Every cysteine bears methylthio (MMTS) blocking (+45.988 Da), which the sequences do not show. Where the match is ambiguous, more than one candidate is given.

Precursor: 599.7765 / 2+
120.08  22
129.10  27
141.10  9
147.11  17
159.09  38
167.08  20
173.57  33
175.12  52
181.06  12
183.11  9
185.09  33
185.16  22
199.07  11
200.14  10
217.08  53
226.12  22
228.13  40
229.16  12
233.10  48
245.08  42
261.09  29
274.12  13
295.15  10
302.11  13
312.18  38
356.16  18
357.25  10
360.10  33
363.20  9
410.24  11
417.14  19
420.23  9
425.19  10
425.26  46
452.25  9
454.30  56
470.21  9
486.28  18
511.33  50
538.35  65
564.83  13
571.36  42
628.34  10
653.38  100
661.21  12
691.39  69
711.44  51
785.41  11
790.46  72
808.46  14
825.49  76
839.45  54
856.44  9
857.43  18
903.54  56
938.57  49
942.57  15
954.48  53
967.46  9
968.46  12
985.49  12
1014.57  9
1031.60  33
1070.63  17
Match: DEDWDIIHR (0.99)
Modified residues: none | Formula: C52H75N15O18 | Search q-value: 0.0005 | From protein: Peroxisomal multifunctional enzyme type 2 (Hsd17b4, P51660) | Residues: 113-121 | Protein's organism: Mus musculus | Measured neutral mass: 1197.538 Da
Ion assignments: W immonium 159.09, y1 175.12, a2 217.08, b2 245.08, y2-NH3 295.15, y2 312.18, b3 360.10, DWD internal 417.14, y6 2+ 420.23, y3 425.26, y4 538.35, y5 653.38, b5 661.21, y6 839.45, y7 954.48

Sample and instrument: Organism of origin: Mus musculus. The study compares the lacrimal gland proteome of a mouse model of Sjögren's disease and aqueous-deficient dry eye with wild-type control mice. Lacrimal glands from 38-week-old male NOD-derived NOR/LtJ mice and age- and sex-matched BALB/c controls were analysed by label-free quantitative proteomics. The digestion used trypsin. Setup: Orbitrap Fusion ETD, HCD.